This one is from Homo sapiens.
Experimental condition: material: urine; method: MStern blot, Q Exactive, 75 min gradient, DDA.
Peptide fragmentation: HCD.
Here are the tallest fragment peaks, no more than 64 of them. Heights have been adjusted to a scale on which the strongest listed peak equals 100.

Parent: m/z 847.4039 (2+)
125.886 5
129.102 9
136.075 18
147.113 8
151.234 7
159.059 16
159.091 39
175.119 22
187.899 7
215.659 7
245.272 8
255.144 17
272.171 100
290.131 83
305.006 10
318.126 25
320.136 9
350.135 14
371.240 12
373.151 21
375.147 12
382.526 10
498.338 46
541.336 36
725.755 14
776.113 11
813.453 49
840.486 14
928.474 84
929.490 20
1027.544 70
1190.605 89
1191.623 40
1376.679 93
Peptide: MWGEYVDNTNLVPR (prob. 99%)
PTMs: none
Molecular formula: C75H112N20O23S
Monoisotopic mass: 1692.7930 Da
Precursor mass error: +0.2 ppm
Order taken from the database: M1-W2, N8-L11
Peak labels: 136.075: immonium Y; 159.091: immonium W; 175.119: y1; 255.144: y2-NH3; 272.171: y2; 290.131: a2; 318.126: b2; 350.135: internal-GEY; 371.240: y3; 373.151: internal-WGE; 375.147: b3; 813.453: y7; 928.474: y8; 1027.544: y9; 1190.605: y10; 1376.679: y12